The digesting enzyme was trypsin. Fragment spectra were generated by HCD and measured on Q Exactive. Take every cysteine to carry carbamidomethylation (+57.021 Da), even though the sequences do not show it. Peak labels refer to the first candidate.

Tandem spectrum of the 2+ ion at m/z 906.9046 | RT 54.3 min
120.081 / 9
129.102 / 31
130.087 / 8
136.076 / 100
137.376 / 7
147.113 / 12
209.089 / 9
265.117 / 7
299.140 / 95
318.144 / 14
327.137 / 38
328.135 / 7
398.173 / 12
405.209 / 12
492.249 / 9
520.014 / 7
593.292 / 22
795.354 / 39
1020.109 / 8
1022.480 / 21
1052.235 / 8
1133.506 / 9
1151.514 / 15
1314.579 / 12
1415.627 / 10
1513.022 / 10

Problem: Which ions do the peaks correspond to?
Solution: y1 at 147.113, y4 at 405.209, y5 at 492.249, y6 at 593.292, y8 at 795.354, y10 at 1022.480, y11 at 1151.514, y12 at 1314.579, y13 at 1415.627, b2 at 327.137, b3 at 398.173, y1-H2O at 129.102, y1-NH3 at 130.087, y11-H2O at 1133.506, a2 at 299.140, internal-TY at 265.117, immonium Y at 136.076

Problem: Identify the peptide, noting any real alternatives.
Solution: YYATYENISDTSSGNK
Est. probability: 90%